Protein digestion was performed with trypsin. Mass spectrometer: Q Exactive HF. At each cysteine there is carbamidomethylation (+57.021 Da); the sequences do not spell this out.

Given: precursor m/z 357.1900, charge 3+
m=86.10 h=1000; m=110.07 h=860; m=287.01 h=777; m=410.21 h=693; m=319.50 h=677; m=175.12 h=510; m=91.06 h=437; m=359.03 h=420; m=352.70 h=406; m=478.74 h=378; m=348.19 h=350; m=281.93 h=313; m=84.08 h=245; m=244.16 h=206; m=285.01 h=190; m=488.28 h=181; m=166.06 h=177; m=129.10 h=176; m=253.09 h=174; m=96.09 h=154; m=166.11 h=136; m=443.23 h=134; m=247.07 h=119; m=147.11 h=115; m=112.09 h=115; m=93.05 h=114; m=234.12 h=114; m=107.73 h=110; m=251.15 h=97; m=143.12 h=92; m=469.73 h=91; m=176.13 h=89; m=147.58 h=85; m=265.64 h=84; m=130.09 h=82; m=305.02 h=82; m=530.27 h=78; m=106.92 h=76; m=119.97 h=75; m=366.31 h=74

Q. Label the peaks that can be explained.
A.
immonium L/I 86.10
immonium H 110.07
immonium R-NH3 112.09
y2²⁺ 166.11
y1 175.12
int DM 247.07
b2 251.15
int HD 253.09
y7³⁺ 319.50
y5²⁺ 352.70
y6²⁺ 410.21
y3-NH3 443.23
y7-H2O²⁺ 469.73
y7²⁺ 478.74
int MIER 530.27

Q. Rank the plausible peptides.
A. IHDMIERR 95%